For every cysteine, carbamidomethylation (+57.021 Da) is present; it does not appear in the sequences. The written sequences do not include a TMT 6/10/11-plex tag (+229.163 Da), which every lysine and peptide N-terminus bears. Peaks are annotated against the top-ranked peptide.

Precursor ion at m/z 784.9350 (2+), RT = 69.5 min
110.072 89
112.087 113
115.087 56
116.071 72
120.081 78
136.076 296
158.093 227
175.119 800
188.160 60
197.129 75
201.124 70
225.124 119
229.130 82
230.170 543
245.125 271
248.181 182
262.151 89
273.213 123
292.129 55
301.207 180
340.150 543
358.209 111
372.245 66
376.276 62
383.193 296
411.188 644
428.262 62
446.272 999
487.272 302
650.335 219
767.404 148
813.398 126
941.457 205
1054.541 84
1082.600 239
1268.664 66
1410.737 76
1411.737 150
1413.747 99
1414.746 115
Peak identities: imm(R-NH3) at 112.087 | imm(Y) at 136.076 | y1-NH3 at 158.093 | y1 at 175.119 | y2-NH3 at 229.130 | whole tag at 230.170 | a1 at 273.213 | b1 at 301.207 | b2 at 372.245 | b3 at 487.272 | b4 at 650.335 | b5 at 813.398 | b6 at 941.457 | b7 at 1054.541 | y9 at 1082.600 | y11 at 1268.664
Best match: AADYYQLLGVAR
Certainty: 0.99
Modifications: only the fixed ones
Matched intensity: 45%
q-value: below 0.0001
Protein: Chaperone protein DnaJ (dnaJ, Q5N0G1)
Residues: 2-13
Organism: Synechococcus sp.
Precursor neutral mass: 1567.855 Da
Order not shown by the fragments: L8-A11

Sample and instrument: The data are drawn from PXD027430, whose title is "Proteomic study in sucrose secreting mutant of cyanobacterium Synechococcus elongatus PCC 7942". Sample source (organism): Synechococcus elongatus PCC 7942 = FACHB-805. Recorded for this sample: strain: PCC 7942. Peptides were produced with trypsin as the protease. MS used: Q Exactive HF.